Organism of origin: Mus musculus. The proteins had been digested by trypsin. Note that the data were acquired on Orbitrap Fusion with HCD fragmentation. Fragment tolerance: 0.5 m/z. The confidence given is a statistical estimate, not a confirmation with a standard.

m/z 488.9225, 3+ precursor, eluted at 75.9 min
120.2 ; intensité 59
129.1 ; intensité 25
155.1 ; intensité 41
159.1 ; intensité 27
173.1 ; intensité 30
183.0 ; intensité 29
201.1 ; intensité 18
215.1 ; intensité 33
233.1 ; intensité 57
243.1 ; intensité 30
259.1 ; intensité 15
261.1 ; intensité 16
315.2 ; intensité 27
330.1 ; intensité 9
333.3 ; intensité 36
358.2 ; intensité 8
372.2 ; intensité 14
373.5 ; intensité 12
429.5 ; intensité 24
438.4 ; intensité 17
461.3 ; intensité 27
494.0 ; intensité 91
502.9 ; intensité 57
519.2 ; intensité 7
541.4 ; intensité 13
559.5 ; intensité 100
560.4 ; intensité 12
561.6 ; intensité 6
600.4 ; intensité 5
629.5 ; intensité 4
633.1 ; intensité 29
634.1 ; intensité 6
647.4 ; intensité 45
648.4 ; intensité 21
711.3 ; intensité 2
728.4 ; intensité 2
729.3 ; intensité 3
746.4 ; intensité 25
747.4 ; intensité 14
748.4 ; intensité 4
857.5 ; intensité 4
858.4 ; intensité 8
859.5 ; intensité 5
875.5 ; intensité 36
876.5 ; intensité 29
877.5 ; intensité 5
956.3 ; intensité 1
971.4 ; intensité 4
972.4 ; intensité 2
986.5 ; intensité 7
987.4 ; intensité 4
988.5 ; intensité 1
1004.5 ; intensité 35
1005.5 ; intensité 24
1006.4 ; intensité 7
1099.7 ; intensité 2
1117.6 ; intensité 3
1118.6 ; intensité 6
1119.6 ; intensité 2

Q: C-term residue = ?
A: K, lysine.

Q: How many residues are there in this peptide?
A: The peptide has 11 residues.

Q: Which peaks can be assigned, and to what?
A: [(333.3, "y2"), (647.4, "y4"), (746.4, "y5"), (875.5, "y6"), (438.4, "y6^2+"), (1004.5, "y7"), (1117.6, "y8"), (559.5, "y8^2+"), (633.1, "y9^2+"), (201.1, "b2"), (129.1, "y1-H2O"), (315.2, "y2-H2O"), (629.5, "y4-H2O"), (857.5, "y6-H2O"), (429.5, "y6-H2O^2+"), (183.0, "b2-H2O"), (330.1, "b3-H2O"), (173.1, "a2"), (373.5, "y8^3+ or y5^2+"), (461.3, "y3 or b4"), (494.0, "b8-H2O^2+ or y7-H2O^2+"), (502.9, "y7^2+ or b8^2+"), (120.2, "immonium F"), (159.1, "immonium W"), (648.4, "y4 iso1"), (747.4, "y5 iso1"), (1005.5, "y7 iso1")]

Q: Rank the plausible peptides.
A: EAFLEEVWKWK
Reliability: near certain